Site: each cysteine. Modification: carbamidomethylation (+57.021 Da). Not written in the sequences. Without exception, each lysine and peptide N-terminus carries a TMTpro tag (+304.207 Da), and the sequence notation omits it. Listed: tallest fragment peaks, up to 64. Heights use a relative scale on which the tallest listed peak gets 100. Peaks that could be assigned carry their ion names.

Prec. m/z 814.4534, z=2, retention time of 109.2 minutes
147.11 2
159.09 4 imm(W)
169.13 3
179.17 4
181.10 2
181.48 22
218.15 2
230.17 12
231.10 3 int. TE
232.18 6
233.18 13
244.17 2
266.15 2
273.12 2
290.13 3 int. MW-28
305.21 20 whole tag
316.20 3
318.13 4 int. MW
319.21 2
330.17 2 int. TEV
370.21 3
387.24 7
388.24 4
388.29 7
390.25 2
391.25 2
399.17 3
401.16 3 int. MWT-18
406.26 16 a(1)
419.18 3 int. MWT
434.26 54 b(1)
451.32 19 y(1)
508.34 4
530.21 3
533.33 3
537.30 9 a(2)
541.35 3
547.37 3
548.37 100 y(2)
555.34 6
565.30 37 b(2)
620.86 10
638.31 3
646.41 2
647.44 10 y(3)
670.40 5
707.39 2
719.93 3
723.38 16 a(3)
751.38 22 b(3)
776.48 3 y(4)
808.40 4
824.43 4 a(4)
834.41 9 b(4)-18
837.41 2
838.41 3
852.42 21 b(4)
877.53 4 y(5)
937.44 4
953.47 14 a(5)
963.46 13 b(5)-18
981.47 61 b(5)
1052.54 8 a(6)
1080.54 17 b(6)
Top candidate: EMWTEVPK, probability 0.99
PTMs: only the fixed ones
Error: -0.9 ppm
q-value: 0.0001
Measured neutral mass: 1626.892 Da

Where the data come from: The study's record names Homo sapiens and Mus musculus. enzyme=trypsin. Acquisition details: instrument Orbitrap Eclipse, fragmentation HCD.